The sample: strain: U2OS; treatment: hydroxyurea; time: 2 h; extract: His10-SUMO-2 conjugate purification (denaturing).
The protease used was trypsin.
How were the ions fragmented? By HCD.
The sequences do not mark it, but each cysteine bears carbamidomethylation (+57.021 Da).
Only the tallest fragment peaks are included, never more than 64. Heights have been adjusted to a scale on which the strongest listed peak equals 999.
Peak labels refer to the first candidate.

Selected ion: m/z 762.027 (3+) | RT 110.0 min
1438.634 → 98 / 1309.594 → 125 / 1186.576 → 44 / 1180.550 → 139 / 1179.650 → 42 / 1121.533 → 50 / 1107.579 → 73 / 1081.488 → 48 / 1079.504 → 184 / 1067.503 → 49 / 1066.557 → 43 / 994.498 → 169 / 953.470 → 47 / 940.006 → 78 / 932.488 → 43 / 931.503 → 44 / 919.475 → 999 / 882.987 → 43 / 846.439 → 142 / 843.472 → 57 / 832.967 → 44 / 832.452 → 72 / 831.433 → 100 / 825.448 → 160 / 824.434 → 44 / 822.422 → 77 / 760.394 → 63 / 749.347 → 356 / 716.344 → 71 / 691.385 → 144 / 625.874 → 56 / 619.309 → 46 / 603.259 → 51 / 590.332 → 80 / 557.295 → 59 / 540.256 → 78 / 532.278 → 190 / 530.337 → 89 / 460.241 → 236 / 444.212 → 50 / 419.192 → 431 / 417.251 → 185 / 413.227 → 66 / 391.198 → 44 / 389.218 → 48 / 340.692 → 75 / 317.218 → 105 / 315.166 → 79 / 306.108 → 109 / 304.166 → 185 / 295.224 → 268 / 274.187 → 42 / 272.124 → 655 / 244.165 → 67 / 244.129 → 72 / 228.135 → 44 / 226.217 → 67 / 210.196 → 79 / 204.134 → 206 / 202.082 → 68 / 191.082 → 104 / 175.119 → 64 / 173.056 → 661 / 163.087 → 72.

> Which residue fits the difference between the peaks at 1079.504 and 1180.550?
Observed difference: 101.046. Matching residue: threonine (T). Residue mass: 101.048.

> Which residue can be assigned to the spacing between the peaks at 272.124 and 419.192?
Measured gap 147.068 versus residue mass 147.068: a match to phenylalanine (F).

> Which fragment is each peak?
y8: 919.475
b1: 173.056
b2: 272.124
b3: 419.192
y8++: 460.241
y2: 204.134
b4: 532.278
y9: 1079.504
y6: 691.385
b7: 846.439
y10: 1180.550
y11: 1309.594
y3: 317.218
y12: 1438.634
y5: 590.332
internal LSN: 315.166
y9++: 540.256
y7: 822.422
a2: 244.129
internal PMTCIL: 716.344
internal SN: 202.082
internal PMTCI: 603.259
internal SNLE: 444.212
b5: 619.309
a3: 391.198
internal NL: 228.135

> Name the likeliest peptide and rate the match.
1. [Carbamyl]-EVFLSNLEETCPMTCILGK: high

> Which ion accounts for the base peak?
m/z 919.475 corresponds to y8, i.e. the last 8 residues (PMTCILGK), charge 1+.

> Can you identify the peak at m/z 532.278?
The peak at m/z 532.278 is b4: the first 4 residues (EVFL), charge 1+.

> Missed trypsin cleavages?
No site was missed.

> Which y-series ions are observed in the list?
y2, y3, y5, y6, y7, y8, y9, y10, y11 and y12.